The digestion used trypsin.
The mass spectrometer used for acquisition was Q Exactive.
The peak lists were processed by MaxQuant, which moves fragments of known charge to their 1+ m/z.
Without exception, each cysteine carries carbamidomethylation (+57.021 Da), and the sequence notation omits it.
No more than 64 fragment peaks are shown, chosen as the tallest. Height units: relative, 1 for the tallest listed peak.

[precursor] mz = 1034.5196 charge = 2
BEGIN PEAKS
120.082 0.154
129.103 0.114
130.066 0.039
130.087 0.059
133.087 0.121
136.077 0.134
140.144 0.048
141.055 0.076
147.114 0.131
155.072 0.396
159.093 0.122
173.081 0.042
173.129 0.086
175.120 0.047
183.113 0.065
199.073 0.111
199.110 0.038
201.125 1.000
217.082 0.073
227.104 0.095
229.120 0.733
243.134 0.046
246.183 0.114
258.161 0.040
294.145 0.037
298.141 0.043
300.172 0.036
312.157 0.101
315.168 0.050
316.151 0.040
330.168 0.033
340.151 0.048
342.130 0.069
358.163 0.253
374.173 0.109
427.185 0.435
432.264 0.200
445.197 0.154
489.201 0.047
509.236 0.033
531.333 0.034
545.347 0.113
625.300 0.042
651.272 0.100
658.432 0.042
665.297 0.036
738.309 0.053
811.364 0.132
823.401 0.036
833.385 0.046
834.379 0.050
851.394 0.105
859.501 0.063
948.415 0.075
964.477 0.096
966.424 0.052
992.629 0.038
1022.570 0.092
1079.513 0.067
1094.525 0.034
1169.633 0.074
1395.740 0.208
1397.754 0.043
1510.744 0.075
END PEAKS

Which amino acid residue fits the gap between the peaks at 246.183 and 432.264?
Measured gap 186.081 versus residue mass 186.079: a match to tryptophan (W).

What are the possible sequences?
DLESIDPEFYNSLIWVK
Confidence: firm

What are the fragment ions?
immonium F = 120.082, y1-18 = 129.103, y1-17 = 130.087, immonium Y = 136.077, y1 = 147.114, immonium W = 159.093, int ES-18 = 199.073, int PE-28 = 199.110, a2 = 201.125, int ES = 217.082, int PE = 227.104, b2 = 229.120, int LE = 243.134, y2 = 246.183, int SID-18 = 298.141, int IW = 300.172, int NSL = 315.168, int SID = 316.151, a3 = 330.168, b3-18 = 340.151, int DPE = 342.130, b3 = 358.163, int PEF = 374.173, b4-18 = 427.185, y3 = 432.264, b4 = 445.197, int DPEF = 489.201, y4 = 545.347, y5 = 658.432, int PEFYNS = 738.309, y7 = 859.501, y8 = 1022.570, y9 = 1169.633, y11 = 1395.740

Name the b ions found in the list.
b2, b3 and b4.

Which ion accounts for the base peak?
That peak, m/z 201.125, is a2: the first 2 residues (DL), charge 1+, minus CO.

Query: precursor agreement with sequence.
We calculate m/z 1034.5173, so the error is +2.2 ppm.